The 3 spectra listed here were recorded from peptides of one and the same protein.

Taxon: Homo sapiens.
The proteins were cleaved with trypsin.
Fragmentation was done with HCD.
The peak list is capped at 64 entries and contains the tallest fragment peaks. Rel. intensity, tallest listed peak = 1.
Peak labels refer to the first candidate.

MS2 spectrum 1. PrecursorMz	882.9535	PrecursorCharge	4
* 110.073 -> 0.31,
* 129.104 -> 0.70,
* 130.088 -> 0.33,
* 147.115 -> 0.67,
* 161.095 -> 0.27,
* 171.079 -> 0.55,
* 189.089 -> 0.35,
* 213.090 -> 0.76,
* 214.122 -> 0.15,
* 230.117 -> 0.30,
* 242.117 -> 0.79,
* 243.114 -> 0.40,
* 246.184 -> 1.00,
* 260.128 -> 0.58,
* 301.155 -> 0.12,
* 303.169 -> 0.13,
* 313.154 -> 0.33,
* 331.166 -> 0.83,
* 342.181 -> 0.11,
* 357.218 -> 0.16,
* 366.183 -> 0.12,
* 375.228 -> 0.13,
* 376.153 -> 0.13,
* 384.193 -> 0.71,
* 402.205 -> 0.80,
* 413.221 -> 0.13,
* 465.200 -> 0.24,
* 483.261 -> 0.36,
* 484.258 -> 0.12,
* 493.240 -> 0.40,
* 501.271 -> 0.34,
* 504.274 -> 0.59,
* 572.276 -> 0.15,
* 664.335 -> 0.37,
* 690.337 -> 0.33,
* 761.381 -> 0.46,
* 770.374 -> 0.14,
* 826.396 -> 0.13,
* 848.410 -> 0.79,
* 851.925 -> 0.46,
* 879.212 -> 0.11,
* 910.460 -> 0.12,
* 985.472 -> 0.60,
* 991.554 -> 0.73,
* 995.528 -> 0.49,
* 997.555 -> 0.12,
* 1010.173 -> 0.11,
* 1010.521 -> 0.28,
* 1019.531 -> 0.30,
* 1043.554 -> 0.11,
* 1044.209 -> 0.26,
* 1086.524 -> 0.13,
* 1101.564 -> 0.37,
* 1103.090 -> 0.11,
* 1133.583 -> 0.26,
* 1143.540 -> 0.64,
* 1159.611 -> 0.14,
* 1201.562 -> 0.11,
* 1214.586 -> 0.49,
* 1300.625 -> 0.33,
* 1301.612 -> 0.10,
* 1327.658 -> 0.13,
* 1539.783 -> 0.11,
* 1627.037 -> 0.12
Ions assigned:
* 147.12 = y1 +K
* 246.18 = y2 +V
* 375.23 = y3 +E
* 504.27 = y4 +E
* 690.34 = y6 +AD
* 761.38 = y7 +A
* 848.41 = y8 +S
* 985.47 = y9 +H
* 493.24 = y9(2+)
* 1086.52 = y10 +T
* 1143.54 = y11 +G
* 572.28 = y11(2+)
* 1214.59 = y12 +A
* 1327.66 = y13 +L
* 664.34 = y13(2+)
* 770.37 = y15(2+) +PD
* 1010.17 = y29(3+)
* 189.09 = b2 +TS
* 260.13 = b3 +A
* 331.17 = b4 +A
* 402.21 = b5 +A
* 501.27 = b6 +V
* 995.53 = b20(2+)
* 1101.56 = b22(2+) +PD
* 129.10 = y1-H2O
* 130.09 = y1-NH3
* 357.22 = y3-H2O
* 171.08 = b2-H2O
* 242.12 = b3-H2O
* 313.15 = b4-H2O
* 384.19 = b5-H2O
* 483.26 = b6-H2O
* 161.10 = a2
* 303.17 = a4
* 213.09 = internal PD
* 214.12 = internal AAA
* 230.12 = internal SAA
* 301.16 = internal SAAA
* 376.15 = internal SSSN
* 110.07 = imm. H
Peptide: TSAAAVSSKLLQARVMSSSNPDLAGTHSAADEEVK (0.99)

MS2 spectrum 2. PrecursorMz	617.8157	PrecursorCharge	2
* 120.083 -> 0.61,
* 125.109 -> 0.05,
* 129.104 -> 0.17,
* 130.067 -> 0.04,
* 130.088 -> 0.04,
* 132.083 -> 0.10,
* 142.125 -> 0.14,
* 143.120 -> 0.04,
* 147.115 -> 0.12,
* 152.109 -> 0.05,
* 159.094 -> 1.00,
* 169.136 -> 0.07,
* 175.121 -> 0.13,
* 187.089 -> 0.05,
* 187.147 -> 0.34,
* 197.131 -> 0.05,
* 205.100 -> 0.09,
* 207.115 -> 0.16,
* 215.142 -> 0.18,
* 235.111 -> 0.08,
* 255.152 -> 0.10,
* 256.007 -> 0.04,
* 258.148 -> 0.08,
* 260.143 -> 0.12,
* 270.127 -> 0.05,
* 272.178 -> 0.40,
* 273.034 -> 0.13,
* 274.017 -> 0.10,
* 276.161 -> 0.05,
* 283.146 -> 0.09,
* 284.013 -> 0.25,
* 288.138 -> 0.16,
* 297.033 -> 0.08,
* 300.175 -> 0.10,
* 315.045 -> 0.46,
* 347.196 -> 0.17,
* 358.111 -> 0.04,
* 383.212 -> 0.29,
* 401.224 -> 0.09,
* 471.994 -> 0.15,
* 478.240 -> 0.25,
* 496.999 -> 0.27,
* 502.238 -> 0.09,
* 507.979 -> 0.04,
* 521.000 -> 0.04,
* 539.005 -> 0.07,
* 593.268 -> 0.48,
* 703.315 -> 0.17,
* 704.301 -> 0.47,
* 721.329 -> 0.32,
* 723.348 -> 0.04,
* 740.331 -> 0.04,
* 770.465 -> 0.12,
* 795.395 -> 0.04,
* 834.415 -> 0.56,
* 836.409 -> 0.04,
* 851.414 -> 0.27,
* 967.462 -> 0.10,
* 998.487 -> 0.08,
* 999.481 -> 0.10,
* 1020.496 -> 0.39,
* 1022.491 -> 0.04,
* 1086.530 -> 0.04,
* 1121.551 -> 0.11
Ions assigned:
* 147.12 = y1 +K
* 276.16 = y2 +E
* 347.20 = y3 +A
* 478.24 = y4 +M
* 593.27 = y5 +N[+0.9840]
* 721.33 = y6 +Q
* 834.42 = y7 +L
* 1020.50 = y8 +W
* 1121.55 = y9 +T
* 215.14 = b2 +LT
* 401.22 = b3 +W
* 129.10 = y1-H2O
* 130.09 = y1-NH3
* 258.15 = y2-H2O
* 703.32 = y6-H2O
* 704.30 = y6-NH3
* 502.24 = y8-NH3(2+)
* 197.13 = b2-H2O
* 383.21 = b3-H2O
* 187.15 = a2
* 260.14 = internal TW-CO
* 270.13 = internal TW-H2O
* 272.18 = internal WL-CO
* 288.14 = internal TW
* 300.18 = internal WL
* 159.09 = imm. W
Peptide: LTWLQN[+0.9840]MAEK (0.99)

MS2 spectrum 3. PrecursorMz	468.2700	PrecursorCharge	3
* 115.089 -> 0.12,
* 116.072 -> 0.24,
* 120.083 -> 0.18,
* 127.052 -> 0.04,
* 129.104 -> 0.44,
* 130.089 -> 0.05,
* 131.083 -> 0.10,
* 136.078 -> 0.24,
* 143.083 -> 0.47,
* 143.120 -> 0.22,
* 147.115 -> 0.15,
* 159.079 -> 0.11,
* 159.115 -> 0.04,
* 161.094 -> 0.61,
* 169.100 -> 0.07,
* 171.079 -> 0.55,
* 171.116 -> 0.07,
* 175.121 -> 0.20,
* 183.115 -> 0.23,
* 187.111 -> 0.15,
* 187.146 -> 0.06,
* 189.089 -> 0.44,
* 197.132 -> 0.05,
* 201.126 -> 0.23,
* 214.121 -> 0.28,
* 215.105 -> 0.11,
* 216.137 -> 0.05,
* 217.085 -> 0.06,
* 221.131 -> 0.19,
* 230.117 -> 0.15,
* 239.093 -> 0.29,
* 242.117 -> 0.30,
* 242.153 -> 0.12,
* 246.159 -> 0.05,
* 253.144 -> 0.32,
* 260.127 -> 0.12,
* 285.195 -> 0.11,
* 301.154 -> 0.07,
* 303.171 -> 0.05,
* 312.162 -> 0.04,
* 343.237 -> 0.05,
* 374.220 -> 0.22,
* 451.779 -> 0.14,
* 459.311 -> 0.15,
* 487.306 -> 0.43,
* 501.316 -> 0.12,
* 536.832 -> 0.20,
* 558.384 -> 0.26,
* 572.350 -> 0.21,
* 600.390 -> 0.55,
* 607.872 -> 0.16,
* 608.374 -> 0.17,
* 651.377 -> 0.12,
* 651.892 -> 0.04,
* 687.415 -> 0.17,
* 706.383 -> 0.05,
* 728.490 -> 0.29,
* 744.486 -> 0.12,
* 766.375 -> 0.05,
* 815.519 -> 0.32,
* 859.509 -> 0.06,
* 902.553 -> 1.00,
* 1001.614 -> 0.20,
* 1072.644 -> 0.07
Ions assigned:
* 175.12 = y1 +R
* 246.16 = y2 +A
* 374.22 = y3 +Q
* 487.31 = y4 +L
* 600.39 = y5 +L
* 728.49 = y6 +K
* 815.52 = y7 +S
* 902.55 = y8 +S
* 451.78 = y8(2+)
* 1001.61 = y9 +V
* 501.32 = y9(2+)
* 536.83 = y10(2+) +A
* 572.35 = y11(2+) +A
* 607.87 = y12(2+) +A
* 189.09 = b2 +TS
* 260.13 = b3 +A
* 171.08 = b2-H2O
* 242.12 = b3-H2O
* 161.09 = a2
* 115.09 = internal AA-CO
* 131.08 = internal SA-CO
* 143.08 = internal AA
* 143.12 = internal AV-CO
* 159.08 = internal SA
* 159.12 = internal VS-CO
* 169.10 = internal VS-H2O
* 171.12 = internal AV
* 187.11 = internal VS
* 214.12 = internal AAA
* 216.14 = internal SK
* 230.12 = internal SAA
* 242.15 = internal LQ
* 301.15 = internal SAAA
* 303.17 = internal SSK
* 608.37 = y12(2+) iso1
Peptide: TSAAAVSSKLLQAR (0.90)

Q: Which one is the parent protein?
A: Dedicator of cytokinesis protein 8 (DOCK8, Q8NF50).